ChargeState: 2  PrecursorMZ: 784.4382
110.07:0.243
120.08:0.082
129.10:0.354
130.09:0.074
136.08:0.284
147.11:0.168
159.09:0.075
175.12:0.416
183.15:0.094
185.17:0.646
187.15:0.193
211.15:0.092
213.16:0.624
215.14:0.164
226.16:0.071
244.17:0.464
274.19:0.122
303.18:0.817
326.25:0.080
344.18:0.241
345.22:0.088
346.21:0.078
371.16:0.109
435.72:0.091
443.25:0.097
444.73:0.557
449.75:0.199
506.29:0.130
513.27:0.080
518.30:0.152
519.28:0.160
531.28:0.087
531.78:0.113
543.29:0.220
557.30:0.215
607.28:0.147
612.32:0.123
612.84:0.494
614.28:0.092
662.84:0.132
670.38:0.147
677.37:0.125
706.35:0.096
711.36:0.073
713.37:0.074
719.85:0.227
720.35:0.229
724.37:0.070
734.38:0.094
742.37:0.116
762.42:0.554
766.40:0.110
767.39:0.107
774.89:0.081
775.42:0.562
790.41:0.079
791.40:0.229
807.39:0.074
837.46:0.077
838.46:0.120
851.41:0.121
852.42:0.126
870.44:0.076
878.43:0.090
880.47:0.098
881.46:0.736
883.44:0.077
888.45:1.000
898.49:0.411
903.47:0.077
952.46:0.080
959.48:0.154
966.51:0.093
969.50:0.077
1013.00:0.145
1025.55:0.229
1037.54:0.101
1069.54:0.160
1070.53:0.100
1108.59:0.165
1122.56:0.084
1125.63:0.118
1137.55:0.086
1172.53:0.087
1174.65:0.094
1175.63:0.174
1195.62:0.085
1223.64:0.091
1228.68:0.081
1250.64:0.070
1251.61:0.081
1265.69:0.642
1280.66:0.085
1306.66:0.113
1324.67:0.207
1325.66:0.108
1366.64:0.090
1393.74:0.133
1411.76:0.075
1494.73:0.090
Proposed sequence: TLEVNIPAGVRDGAR
Posterior probability: 99%
PTMs: none
Calculated mass: 1566.8478 Da
Intensity explained: 33%
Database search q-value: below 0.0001
Organism: Nitratidesulfovibrio vulgaris
Precursor neutral mass: 1566.862 Da
Order taken from the database: T1-L2, P7-D12, G13-A14
Fragment ions:
y1: 175.12
y3: 303.18
y9: 898.49
y9++: 449.75
y10++: 506.29
y11: 1125.63
y12++: 612.84
y13++: 677.37
b2: 215.14
b3: 344.18
b4: 443.25
b5: 557.30
b6: 670.38
b12: 1265.69
b14: 1393.74
y7-NH3: 713.37
y9-H2O: 880.47
y9-NH3: 881.46
y11-NH3: 1108.59
a2: 187.15
p-H2O++: 775.42
Apparently also in the isolation window: TDRTHLIEAWTPK [z=2] - y1 147.11, y2 244.17, y3 345.22, b6 724.37, b7 837.46, b8 966.51, b9 1037.54, b11 1324.67

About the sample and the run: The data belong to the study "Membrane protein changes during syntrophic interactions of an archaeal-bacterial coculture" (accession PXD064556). Species in the dataset: Nitratidesulfovibrio vulgaris str. Hildenborough and Methanococcus maripaludis S2. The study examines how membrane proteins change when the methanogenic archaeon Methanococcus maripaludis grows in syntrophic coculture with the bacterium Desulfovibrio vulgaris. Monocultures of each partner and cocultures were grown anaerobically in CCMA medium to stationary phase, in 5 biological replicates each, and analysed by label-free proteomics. Recorded for this sample: material: whole cells; medium: CCMA medium, anaerobic, 37 °C; time: stationary phase. The proteins had been digested by trypsin. The instrument was Orbitrap Exploris 480, and the fragmentation method was HCD.